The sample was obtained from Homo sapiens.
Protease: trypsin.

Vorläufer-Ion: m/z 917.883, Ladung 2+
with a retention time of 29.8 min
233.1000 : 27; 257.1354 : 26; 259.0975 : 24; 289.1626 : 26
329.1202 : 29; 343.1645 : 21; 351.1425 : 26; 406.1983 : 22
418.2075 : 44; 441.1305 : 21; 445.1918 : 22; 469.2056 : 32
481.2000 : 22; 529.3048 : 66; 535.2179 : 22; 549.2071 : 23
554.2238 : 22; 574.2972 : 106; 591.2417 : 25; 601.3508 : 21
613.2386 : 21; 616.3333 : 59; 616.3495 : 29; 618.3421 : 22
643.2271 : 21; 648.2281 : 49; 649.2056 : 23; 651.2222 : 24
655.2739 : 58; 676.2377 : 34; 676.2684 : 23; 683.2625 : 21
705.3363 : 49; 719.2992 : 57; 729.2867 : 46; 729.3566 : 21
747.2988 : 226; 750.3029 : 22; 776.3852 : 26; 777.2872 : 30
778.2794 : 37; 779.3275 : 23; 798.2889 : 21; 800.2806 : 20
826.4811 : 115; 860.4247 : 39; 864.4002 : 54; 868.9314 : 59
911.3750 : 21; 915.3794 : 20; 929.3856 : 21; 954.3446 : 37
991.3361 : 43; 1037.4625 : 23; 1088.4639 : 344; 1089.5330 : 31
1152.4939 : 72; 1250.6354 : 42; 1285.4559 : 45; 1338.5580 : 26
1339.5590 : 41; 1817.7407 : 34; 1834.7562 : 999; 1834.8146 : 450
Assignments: 289.1626: y2, 418.2075: y3, 574.2972: y5, 705.3363: y6, 776.3852: y7, 1037.4625: y10, 1152.4939: y11, 1338.5580: y13, 554.2238: b5, 683.2625: b6, 798.2889: b7, 954.3446: b9-18, 655.2739: a6, 1834.7562: p, 1339.5590: y13 isotope
Matches:
- YDAFGEDSSSAMGVENR [strong]
Formula: C75H111N21O31S
Calculated monoisotopic mass: 1833.7476 Da
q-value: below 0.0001
From protein: Nucleolar protein 58 (NOP58, Q9Y2X3)
Protein positions: 372-388
Protein's organism: Homo sapiens
Neutral mass: 1833.751 Da
Order not fixed by the main ion series: Y1-F4, G13-V14, N16-R17